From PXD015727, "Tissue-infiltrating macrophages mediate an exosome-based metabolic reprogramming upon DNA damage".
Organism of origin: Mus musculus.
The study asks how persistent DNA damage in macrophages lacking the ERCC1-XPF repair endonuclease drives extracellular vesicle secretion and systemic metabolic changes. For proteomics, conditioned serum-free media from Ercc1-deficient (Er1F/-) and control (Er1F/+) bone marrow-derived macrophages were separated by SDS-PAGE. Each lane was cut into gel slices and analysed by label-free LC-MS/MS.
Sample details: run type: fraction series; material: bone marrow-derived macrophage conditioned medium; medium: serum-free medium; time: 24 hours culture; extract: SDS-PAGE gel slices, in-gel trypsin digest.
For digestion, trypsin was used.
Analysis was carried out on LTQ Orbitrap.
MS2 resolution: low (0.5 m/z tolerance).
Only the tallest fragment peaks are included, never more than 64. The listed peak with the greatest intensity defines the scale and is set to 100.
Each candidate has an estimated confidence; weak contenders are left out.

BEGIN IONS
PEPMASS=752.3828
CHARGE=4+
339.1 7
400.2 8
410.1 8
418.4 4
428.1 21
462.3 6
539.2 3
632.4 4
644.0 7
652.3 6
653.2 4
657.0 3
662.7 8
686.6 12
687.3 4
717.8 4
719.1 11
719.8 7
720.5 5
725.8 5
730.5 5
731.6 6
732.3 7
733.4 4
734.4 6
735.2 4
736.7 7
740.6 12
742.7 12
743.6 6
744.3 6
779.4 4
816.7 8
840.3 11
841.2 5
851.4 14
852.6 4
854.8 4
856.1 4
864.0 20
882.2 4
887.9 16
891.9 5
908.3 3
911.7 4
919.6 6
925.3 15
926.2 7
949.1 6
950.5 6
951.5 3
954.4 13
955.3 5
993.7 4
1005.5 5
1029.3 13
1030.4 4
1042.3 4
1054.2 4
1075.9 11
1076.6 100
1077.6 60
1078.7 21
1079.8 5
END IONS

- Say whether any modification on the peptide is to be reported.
  Yes, record oxidation on M19.

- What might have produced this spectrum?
  1) AVGKEELGKNINADEAAAM[+15.9949]GAVYQAAALSK [0.98]

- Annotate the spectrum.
  418.4 [y4], 851.4 [y8], 950.5 [y9], 856.1 [b17^2], 1029.3 [b21^2], 686.6 [b21^3], 816.7 [b24^3], 840.3 [b25^3], 864.0 [b26^3], 887.9 [b27^3], 954.4 [b29^3], 925.3 [b28^3 or y19-H2O^2], 951.5 [y9 13C]

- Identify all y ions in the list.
  y4, y8 and y9.

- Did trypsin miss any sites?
  Missed cleavage count: 2; located after K4 and K9.

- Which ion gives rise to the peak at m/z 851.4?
  The peak at m/z 851.4 is the ion y8, which here means the last 8 residues (YQAAALSK), charge 1+.